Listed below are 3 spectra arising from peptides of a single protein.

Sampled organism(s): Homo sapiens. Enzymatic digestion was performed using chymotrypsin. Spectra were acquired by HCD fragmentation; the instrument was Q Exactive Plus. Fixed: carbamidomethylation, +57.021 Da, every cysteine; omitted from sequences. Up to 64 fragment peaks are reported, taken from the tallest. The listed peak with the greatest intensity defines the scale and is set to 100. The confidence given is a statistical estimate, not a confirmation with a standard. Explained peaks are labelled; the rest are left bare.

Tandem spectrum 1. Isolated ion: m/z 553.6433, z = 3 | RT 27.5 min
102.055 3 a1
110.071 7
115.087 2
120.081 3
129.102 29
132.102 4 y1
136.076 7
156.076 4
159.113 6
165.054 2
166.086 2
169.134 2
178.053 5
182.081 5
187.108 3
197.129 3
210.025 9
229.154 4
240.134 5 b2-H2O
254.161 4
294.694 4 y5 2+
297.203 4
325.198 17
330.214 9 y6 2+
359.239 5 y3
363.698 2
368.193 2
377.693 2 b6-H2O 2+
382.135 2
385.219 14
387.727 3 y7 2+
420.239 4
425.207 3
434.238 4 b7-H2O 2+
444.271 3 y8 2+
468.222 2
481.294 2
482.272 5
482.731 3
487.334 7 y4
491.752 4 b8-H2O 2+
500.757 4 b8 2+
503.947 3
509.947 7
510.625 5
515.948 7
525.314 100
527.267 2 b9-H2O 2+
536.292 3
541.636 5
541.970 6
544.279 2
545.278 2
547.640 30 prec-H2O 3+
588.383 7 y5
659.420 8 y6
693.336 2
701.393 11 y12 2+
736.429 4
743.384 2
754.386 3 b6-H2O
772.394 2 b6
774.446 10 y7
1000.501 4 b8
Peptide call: EKTRQELDATKARL
Confidence: 0.99
Could also be: n/a

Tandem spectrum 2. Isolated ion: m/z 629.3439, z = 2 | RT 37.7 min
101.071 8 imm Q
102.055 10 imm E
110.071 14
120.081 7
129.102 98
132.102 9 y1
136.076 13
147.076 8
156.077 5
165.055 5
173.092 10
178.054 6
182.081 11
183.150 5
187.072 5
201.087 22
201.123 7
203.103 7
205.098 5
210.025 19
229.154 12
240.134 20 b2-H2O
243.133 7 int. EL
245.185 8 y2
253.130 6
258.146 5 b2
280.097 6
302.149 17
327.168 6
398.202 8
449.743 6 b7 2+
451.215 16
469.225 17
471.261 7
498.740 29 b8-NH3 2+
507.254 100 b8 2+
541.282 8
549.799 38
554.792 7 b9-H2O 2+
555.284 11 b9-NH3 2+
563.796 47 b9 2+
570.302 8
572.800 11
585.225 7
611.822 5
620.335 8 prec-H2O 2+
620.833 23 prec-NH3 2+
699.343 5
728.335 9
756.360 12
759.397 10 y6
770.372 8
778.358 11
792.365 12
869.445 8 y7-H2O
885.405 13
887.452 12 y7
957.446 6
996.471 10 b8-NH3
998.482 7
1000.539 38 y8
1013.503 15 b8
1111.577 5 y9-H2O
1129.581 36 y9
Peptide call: KELQRENDLL
Confidence: 0.99
Could also be: n/a

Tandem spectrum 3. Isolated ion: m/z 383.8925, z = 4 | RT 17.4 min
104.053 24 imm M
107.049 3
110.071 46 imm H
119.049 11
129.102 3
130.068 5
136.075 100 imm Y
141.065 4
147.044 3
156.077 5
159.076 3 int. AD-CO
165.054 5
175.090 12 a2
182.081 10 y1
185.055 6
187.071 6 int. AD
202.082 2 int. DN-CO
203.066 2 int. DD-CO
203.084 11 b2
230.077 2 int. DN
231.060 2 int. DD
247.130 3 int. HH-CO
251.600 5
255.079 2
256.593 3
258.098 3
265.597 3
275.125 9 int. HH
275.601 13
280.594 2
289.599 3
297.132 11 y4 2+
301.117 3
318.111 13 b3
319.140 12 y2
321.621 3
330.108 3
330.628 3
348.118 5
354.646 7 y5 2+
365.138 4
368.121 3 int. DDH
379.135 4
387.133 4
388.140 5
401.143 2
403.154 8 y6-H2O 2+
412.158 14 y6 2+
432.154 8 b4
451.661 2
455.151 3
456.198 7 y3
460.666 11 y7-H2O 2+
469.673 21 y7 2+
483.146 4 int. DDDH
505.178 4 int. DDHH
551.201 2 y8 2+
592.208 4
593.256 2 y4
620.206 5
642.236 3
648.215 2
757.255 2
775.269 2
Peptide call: MADNYDDDHHHY
Confidence: 0.99
Could also be: n/a

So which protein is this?
ERC protein 2 (ERC2, O15083).

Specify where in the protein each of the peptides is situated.
KELQRENDLL (155-164), EKTRQELDATKARL (810-823), MADNYDDDHHHY (912-923).

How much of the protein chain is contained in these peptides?
covered=36; length=957 residues; coverage=4%